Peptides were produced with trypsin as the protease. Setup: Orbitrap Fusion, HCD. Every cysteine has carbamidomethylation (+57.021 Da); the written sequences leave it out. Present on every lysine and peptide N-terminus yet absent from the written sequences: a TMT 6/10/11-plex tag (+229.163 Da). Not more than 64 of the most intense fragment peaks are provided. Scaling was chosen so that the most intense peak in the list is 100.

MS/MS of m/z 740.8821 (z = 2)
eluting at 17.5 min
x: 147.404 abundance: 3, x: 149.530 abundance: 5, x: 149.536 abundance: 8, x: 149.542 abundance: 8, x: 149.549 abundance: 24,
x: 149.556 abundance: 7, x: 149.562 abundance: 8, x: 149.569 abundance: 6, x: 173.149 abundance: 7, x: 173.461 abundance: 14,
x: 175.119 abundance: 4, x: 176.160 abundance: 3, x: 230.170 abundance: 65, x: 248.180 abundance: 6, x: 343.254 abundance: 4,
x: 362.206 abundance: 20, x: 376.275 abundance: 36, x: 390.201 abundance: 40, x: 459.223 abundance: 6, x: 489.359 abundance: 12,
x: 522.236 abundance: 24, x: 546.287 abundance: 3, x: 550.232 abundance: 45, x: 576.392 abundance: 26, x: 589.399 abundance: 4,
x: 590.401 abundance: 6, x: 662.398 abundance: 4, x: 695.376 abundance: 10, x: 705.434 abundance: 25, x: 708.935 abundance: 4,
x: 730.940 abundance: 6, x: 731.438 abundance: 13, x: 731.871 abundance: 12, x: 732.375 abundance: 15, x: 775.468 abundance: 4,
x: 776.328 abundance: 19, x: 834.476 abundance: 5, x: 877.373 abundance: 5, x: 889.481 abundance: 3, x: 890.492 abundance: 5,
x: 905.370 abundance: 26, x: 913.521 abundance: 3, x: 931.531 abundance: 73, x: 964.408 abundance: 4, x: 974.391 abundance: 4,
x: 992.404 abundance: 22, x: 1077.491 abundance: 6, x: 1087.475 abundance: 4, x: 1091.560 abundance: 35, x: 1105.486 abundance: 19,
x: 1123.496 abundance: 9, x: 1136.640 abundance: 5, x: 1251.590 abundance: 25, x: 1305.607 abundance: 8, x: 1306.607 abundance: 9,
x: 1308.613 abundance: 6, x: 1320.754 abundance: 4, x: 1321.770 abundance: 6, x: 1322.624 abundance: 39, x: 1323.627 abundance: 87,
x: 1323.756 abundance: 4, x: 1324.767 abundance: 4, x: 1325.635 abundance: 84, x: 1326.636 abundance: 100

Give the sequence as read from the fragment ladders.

The uncharged mass of the precursor at m/z 740.8821 (2+) is 1479.750 Da.

From the C-terminus, the y series, with water plus one proton (19.018) as its origin:
y1 376.275: +357.257 = K(+229.16)
y2 489.359: +113.084 = L/I
y3 576.392: +87.033 = S
y4 705.434: +129.042 = E
y5 834.476: +129.042 = E
y6 931.531: +97.055 = P
y7 1091.560: +160.029 = C(+57.02)
Delta mass, final y ion to intact peptide (MH+): 389.20 = C(+57.02) with the terminal +229.16

b series (read from the N-terminus; start 1.007, a proton):
b1 390.201: +389.194 = C(+57.02) with the terminal +229.16
b2 550.232: +160.031 = C(+57.02)
b4 776.328: +226.096 = tentatively E + P, order unknown
b5 905.370: +129.042 = E
b6 992.404: +87.034 = S
b7 1105.486: +113.082 = L/I
From the last b ion up to MH+ less water: 357.26 = K(+229.16)

Answer: the peptide is CCPEESLK, with calculated mass 1479.747 Da. Caveat: nothing in these steps tells L from I.

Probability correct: 0.99
Annotated peaks: tag ion 230.170, a1 362.206, y1 376.275, b1 390.201, y2 489.359, a2 522.236, y7++ 546.287, b2 550.232, y3 576.392, y4 705.434, precursor-H2O++ 731.871, precursor-NH3++ 732.375, b4 776.328, y5 834.476, a5 877.373, b5 905.370, y6-H2O 913.521, y6 931.531, a6 964.408, b6-H2O 974.391, b6 992.404, a7 1077.491, b7-H2O 1087.475, y7 1091.560, b7 1105.486